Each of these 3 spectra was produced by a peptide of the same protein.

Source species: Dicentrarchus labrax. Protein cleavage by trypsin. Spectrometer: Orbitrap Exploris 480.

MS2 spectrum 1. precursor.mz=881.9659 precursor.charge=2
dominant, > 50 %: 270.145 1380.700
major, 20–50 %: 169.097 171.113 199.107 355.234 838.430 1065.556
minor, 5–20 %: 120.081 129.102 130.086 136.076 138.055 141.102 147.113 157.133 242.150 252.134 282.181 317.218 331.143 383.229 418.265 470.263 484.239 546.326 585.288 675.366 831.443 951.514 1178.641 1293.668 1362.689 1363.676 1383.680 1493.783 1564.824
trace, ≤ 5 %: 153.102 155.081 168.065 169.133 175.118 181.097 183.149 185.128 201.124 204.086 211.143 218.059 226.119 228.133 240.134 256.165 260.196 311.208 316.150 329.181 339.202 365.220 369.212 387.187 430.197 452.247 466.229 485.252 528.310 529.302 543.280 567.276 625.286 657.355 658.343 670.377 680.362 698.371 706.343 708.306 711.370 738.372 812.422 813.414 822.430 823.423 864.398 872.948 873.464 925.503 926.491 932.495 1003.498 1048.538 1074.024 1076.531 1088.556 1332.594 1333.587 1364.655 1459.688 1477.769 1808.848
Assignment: TPAISDLNLYEQTGLK (confidence 0.99)
Annotation: 270.145 (b3), 1380.700 (y12), 199.107 (b2), 171.113 (a2), 169.097 (internal PA), 1065.556 (y9), 838.430 (y7), 355.234 (a4), 675.366 (y6), 1293.668 (y11), 1493.783 (y13), 383.229 (b4), 1178.641 (y10), 1564.824 (y14), 951.514 (y8), 418.265 (y4), 252.134 (b3-H2O), 147.113 (y1), 129.102 (y1-H2O), 136.076 (Imm-Y), 282.181 (internal PAI), 546.326 (y5), 585.288 (b6), 157.133 (internal AI-CO), 141.102 (internal PA-CO), 317.218 (y3), 484.239 (internal PAISD), 1363.676 (y12-NH3), 831.443 (y15++), 1362.689 (y12-H2O), 130.086 (y1-NH3), 470.263 (b5), 242.150 (a3), 529.302 (y5-NH3), 567.276 (b6-H2O), 812.422 (b8), 185.128 (internal AI), 365.220 (b4-H2O), 698.371 (b7), 925.503 (b9), 201.124 (internal IS), 1048.538 (y9-NH3), 369.212 (internal PAIS), 680.362 (b7-H2O), 452.247 (b5-H2O), 228.133 (internal LN), 316.150 (internal ISD), 181.097 (b2-H2O), 670.377 (a7), 260.196 (y2), 657.355 (y6-H2O), 1088.556 (b10), 387.187 (internal AISD), 658.343 (y6-NH3), 528.310 (y5-H2O), 822.430 (y15-H2O++)

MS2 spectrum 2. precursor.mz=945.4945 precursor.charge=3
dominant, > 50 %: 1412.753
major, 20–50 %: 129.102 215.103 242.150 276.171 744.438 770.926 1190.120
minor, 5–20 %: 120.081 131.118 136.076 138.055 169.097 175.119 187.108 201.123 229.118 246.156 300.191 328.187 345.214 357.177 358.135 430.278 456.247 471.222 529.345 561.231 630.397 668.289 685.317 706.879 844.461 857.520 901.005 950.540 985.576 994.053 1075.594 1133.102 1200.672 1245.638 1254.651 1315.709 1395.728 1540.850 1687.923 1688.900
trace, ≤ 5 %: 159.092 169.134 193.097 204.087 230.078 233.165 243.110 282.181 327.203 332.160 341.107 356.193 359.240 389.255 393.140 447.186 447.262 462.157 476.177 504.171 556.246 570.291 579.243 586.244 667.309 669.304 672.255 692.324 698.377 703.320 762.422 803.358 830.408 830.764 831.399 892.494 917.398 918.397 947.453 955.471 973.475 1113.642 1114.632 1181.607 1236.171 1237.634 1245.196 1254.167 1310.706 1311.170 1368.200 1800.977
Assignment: VDLQNDYSVIFKPDSQQINTVALAR (confidence 0.99)
Annotation: 1412.753 (y13), 744.438 (y7), 770.926 (y14++), 276.171 (internal FK), 1190.120 (y21++), 242.150 (internal LQ), 215.103 (b2), 706.879 (y13++), 994.053 (y18++), 985.576 (y9), 857.520 (y8), 901.005 (y16++), 844.461 (y15++), 1200.672 (y11), 1075.594 (y19++), 1687.923 (y15), 1540.850 (y14), 328.187 (b3), 136.076 (Imm-Y), 430.278 (y4), 1133.102 (y20++), 187.108 (a2), 300.191 (a3), 1245.638 (y22-NH3++), 950.540 (y17++), 668.289 (b6-NH3), 175.119 (y1), 201.123 (internal TV), 1395.728 (y13-NH3), 630.397 (y6), 685.317 (b6), 456.247 (b4), 358.135 (internal QND), 529.345 (y5), 120.081 (Imm-F), 246.156 (y2), 229.118 (internal DL), 1315.709 (y12), 471.222 (internal DLQN), 357.177 (internal DLQ), 1113.642 (y10), 359.240 (y3), 393.140 (internal NDY), 1181.607 (y21-NH3++), 243.110 (internal QN), 1800.977 (y16), 762.422 (y14-NH3++), 1254.167 (y22++), 918.397 (b8-NH3), 917.398 (b8-H2O), 447.262 (internal SVIF), 1310.706 (y23++), 389.255 (internal IFK), 1368.200 (y24++), 230.078 (internal ND), 356.193 (internal LQN), 570.291 (b5), 892.494 (y16-NH3++), 667.309 (b6-H2O)

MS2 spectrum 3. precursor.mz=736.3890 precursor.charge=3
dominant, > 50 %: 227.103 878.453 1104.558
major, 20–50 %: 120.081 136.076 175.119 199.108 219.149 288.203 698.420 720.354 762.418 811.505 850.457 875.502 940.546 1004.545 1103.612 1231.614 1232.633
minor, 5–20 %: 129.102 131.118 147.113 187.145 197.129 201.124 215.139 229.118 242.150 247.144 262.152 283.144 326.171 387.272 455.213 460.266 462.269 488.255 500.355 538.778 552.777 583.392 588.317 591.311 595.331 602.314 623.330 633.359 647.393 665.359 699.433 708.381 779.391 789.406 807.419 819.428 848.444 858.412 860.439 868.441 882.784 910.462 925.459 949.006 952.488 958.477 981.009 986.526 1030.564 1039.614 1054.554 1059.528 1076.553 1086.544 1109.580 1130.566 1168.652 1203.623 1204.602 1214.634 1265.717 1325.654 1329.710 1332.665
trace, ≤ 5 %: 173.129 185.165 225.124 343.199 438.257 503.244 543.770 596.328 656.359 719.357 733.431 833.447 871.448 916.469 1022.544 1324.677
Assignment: VFGRYPSAPEVELDM(ox)LVIR (confidence 0.99)
Annotation: 878.453 (b8), 1104.558 (b10), 227.103 (internal PE), 850.457 (a8), 762.418 (y6), 1004.545 (y8), 875.502 (y7), 175.119 (y1), 120.081 (Imm-F), 940.546 (y8-CH4SO), 698.420 (y6-CH4SO), 1103.612 (y9), 136.076 (Imm-Y), 811.505 (y7-CH4SO), 219.149 (a2), 199.108 (internal PE-CO), 288.203 (y2), 326.171 (internal PEV), 552.777 (b10++), 647.393 (y5), 1039.614 (y9-CH4SO), 665.359 (y11++), 387.272 (y3), 500.355 (y4), 229.118 (internal EV), 1332.665 (b12), 455.213 (internal PEVE), 807.419 (b7), 201.124 (internal EV-CO), 981.009 (y17++), 583.392 (y5-CH4SO), 1203.623 (b11), 1076.553 (a10), 1054.554 (y18++), 623.330 (b5), 460.266 (b4), 789.406 (b7-H2O), 958.477 (b9-NH3), 1329.710 (y11), 633.359 (y11-CH4SO++), 595.331 (a5), 602.314 (b11++), 1265.717 (y11-CH4SO), 247.144 (b2), 488.255 (b9++), 860.439 (b8-H2O), 1168.652 (y10-CH4SO), 1086.544 (b10-H2O), 1214.634 (y10-H2O), 986.526 (y8-H2O), 1022.544 (y18-CH4SO++), 656.359 (y11-H2O++), 543.770 (b10-H2O++), 438.257 (y7++)

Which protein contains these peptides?
Vitellogenin domain-containing protein (apobb.1, A0A8C4GX89).